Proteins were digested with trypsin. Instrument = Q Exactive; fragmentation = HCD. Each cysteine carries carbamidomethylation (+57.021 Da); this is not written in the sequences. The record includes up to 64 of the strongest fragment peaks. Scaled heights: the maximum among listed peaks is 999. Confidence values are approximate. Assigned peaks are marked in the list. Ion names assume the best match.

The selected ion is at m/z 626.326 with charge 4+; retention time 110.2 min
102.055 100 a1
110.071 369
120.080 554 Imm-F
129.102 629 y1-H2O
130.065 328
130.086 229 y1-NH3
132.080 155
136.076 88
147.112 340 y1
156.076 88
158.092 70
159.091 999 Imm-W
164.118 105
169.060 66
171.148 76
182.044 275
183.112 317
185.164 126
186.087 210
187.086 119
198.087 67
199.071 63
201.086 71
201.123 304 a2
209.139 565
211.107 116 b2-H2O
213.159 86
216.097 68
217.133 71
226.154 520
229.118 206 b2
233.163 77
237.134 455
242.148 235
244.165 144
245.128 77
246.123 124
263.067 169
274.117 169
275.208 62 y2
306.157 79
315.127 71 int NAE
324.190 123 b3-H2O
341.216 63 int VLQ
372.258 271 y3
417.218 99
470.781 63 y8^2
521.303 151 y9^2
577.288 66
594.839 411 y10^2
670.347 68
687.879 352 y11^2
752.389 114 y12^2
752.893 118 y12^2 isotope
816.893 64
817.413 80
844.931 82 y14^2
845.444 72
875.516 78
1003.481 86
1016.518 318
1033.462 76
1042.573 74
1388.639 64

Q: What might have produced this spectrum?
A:
#1 EVLQSWANAEWFTSRPEVPKK 99%